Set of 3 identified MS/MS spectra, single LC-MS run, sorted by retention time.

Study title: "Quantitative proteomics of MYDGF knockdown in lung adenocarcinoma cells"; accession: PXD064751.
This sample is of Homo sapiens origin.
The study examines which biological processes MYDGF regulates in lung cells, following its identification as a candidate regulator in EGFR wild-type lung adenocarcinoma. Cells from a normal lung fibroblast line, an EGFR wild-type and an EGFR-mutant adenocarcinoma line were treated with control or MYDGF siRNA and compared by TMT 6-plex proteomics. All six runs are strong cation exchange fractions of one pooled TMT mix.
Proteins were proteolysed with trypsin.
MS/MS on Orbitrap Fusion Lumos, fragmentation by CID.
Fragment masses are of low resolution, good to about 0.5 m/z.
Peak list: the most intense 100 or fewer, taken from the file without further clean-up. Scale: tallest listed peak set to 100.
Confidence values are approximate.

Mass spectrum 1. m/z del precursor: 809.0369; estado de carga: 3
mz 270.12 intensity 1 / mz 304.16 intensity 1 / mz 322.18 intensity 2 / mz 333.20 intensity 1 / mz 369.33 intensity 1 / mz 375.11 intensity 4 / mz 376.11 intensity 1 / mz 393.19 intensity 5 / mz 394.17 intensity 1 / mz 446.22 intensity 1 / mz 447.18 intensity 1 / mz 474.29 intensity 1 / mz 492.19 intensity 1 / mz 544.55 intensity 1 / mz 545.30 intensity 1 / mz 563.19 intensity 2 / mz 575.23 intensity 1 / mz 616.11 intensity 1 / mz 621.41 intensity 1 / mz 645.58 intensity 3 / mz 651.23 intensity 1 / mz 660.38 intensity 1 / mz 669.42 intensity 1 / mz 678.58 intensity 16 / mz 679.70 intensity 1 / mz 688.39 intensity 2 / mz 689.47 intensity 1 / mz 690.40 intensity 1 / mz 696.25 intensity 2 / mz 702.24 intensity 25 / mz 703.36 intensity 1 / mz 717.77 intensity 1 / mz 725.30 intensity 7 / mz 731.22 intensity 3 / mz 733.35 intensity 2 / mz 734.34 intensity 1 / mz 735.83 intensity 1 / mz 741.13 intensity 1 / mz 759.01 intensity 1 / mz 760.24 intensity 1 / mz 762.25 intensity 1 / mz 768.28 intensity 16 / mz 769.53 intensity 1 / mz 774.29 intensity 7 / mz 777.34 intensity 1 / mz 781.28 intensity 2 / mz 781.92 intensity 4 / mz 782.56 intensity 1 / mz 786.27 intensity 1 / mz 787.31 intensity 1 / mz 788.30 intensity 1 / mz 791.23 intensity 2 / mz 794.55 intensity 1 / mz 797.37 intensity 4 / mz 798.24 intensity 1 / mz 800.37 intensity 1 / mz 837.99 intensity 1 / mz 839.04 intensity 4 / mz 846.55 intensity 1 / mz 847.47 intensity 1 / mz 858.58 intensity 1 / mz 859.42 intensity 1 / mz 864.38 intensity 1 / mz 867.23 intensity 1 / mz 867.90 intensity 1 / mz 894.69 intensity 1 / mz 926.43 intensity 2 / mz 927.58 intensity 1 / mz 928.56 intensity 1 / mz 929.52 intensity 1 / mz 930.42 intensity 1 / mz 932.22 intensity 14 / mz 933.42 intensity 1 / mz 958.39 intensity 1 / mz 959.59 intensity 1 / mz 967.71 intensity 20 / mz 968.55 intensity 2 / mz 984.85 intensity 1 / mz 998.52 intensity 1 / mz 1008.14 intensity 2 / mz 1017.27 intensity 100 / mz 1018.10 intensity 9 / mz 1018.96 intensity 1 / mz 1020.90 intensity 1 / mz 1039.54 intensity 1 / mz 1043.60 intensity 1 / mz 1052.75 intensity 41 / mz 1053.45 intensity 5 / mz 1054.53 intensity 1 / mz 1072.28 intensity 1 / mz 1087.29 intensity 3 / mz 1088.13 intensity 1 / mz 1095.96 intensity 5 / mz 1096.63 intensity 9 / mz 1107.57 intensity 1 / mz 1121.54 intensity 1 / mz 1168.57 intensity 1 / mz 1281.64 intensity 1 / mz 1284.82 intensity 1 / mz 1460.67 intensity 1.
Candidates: {"(+229.16)-M(+15.99)QDIPEETESRDGEAVASES": "very likely, 90%"}
Annotation: 375.11 = y4-H2O; 376.11 = y4-H2O 13C; 393.19 = y4; 394.17 = y4 13C; 731.22 = y8-H2O; 839.04 = b12^2; 932.22 = b14^2; 967.71 = b15^2; 1017.27 = b16^2; 1052.75 = b17^2; 1087.29 = b18-H2O^2; 1095.96 = b18^2

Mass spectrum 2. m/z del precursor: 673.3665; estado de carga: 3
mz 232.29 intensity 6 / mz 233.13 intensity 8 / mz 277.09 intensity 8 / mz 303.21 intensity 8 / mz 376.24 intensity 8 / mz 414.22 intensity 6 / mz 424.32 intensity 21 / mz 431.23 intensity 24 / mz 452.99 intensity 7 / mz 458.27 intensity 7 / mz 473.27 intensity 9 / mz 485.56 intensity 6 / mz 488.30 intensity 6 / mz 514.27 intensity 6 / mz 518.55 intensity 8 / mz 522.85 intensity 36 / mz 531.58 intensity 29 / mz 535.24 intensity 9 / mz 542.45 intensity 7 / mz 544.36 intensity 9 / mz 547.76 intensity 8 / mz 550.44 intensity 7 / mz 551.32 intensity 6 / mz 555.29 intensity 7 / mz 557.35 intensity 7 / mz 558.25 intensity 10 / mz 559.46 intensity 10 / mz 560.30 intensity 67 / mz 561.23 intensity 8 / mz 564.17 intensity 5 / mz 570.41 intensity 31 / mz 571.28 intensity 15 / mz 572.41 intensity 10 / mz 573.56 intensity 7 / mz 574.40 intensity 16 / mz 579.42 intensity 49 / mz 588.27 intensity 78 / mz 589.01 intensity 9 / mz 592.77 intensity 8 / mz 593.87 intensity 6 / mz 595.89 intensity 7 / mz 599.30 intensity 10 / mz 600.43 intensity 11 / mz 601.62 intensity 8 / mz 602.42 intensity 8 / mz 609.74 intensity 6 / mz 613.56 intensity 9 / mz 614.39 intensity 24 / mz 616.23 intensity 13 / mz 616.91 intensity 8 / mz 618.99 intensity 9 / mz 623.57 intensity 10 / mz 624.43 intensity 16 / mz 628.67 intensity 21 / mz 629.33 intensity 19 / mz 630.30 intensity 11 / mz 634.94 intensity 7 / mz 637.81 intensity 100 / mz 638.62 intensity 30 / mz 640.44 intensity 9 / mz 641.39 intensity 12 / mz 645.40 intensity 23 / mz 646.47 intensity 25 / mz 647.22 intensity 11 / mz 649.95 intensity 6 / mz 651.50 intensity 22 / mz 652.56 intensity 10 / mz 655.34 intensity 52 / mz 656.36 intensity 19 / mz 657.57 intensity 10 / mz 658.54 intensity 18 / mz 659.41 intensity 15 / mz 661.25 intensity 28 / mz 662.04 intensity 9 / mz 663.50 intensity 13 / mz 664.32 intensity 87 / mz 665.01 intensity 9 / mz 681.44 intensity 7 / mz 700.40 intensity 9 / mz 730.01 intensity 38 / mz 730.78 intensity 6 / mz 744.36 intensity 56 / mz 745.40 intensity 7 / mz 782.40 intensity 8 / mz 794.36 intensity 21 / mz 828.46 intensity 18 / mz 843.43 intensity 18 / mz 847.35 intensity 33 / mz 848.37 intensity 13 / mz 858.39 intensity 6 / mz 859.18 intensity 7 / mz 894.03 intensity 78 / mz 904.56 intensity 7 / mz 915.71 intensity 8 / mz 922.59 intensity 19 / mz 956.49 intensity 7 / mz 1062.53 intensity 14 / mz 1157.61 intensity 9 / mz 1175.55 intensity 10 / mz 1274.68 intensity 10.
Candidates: {"(+229.16)-DLIEQSM(+15.99)LVALEQAGR": "near certain, 99%"}
Annotation: 232.29 = y2; 303.21 = y3; 414.22 = y4-NH3; 431.23 = y4; 458.27 = b2; 560.30 = y5; 561.23 = y5 13C; 579.42 = b8-H2O^2; 588.27 = b8^2; 595.89 = y11^2; 637.81 = b9^2; 664.32 = b10-H2O^2; 700.40 = b4; 730.01 = b11^2; 744.36 = y7; 745.40 = y7 13C; 794.36 = b12^2; 828.46 = b5; 843.43 = y8; 858.39 = b13^2; 894.03 = b14^2; 922.59 = b15^2; 956.49 = y9; 1062.53 = b7; 1157.61 = b8-H2O; 1175.55 = b8; 1274.68 = b9

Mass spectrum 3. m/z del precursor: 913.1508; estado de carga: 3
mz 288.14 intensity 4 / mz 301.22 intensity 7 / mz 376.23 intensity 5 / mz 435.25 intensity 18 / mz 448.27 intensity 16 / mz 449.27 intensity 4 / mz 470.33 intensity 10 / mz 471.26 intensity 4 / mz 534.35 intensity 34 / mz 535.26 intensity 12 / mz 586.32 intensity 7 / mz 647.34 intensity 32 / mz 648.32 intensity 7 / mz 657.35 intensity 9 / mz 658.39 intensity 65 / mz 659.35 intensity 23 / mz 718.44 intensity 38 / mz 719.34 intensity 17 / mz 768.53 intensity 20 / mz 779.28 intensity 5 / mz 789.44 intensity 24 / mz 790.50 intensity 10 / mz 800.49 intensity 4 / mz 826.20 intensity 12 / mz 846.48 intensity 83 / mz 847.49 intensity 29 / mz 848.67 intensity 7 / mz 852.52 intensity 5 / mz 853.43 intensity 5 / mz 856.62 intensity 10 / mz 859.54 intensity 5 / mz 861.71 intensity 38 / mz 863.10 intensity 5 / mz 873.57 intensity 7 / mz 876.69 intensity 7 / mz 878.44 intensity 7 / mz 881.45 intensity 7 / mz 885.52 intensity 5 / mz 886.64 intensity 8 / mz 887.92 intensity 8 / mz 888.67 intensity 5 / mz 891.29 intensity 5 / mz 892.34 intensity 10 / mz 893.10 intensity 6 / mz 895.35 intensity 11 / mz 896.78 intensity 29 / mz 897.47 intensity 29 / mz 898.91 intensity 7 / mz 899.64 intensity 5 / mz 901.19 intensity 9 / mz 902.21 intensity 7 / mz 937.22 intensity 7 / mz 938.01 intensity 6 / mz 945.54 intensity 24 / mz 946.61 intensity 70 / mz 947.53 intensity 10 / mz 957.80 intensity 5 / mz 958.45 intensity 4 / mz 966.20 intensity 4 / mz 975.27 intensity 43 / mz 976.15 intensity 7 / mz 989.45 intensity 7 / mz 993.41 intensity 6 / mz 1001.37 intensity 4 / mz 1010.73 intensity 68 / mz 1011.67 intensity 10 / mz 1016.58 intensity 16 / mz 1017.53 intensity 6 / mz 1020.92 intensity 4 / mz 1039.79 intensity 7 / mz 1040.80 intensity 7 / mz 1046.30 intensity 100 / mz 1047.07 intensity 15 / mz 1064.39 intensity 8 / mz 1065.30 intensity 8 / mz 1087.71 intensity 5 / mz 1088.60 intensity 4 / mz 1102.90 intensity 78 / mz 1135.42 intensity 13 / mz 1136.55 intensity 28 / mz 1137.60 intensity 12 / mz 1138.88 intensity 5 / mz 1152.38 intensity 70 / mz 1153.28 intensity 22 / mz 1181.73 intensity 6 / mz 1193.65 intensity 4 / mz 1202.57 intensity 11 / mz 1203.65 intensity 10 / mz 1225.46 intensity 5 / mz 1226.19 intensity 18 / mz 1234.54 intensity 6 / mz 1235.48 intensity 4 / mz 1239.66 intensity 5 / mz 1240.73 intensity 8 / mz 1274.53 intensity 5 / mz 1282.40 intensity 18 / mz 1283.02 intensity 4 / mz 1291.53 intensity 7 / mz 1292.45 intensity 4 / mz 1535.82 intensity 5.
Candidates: {"(+229.16)-AFPLPM(+15.99)SFGQDVDAAVGAALVM(+15.99)LR": "near certain, 99%"}
Annotation: 288.14 = y2; 301.22 = b1; 435.25 = y3; 448.27 = b2; 449.27 = b2 13C; 534.35 = y4; 535.26 = y4 13C; 647.34 = y5; 648.32 = y5 13C; 658.39 = b4; 659.35 = b4 13C; 718.44 = y6; 719.34 = y6 13C; 768.53 = b12^2; 789.44 = y7; 790.50 = y7 13C; 826.20 = b13^2; 846.48 = y8; 847.49 = y8 13C; 861.71 = b14^2; 887.92 = b15-H2O^2; 896.78 = b15^2; 945.54 = y9; 946.61 = b16^2; 975.27 = b17^2; 989.45 = b7; 1010.73 = b18^2; 1016.58 = y10; 1017.53 = y10 13C; 1046.30 = b19^2; 1087.71 = y11; 1102.90 = b20^2; 1136.55 = b8; 1137.60 = b8 13C; 1152.38 = b21^2; 1193.65 = b9; 1202.57 = y12; 1203.65 = y12 13C; 1282.40 = b23^2; 1535.82 = b12